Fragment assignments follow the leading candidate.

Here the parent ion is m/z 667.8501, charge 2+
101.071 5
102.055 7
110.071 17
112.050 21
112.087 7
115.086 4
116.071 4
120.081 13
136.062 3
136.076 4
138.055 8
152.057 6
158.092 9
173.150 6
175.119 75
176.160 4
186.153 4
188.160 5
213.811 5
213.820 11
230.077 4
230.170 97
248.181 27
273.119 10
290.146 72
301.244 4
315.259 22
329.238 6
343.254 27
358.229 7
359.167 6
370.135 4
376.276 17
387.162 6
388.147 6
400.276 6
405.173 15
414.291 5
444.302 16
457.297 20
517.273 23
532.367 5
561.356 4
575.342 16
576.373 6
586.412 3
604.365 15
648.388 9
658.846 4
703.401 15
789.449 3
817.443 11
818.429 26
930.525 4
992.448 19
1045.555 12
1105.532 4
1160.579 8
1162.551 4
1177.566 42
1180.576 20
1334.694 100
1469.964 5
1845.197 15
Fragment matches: 101.071 (imm(Q)), 112.087 (imm(R-NH3)), 158.092 (y1-NH3), 175.119 (y1), 230.170 (whole tag), 273.119 (y2-NH3), 290.146 (y2), 315.259 (a1), 343.254 (b1), 387.162 (y3-H2O), 388.147 (y3-NH3), 405.173 (y3), 444.302 (b2), 575.342 (b3), 658.846 (precursor-H2O++), 703.401 (b4), 789.449 (a5), 817.443 (b5), 930.525 (b6), 992.448 (y8), 1045.555 (b7), 1160.579 (b8), 1334.694 (precursor)
Top candidate: (+229.16)-ITMQNLN(+0.98)DR (prob. 0.98)
Precursor mass error: -0.5 ppm; Share of listed intensity explained: 58%; Bonds covered: 8 of 8; Order not fixed by the main ion series: none

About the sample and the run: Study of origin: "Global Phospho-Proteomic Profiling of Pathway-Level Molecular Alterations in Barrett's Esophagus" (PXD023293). The sample comes from Homo sapiens. Recorded for this sample: material: esophageal biopsy; multiplexed: Barrett's esophagus, paired adjacent normal and non-Barrett's control biopsies. Proteolysis: trypsin. MS instrument: Q Exactive HF-X. Processing: isotope clusters collapsed and converted to charge 1; other peaks left as measured.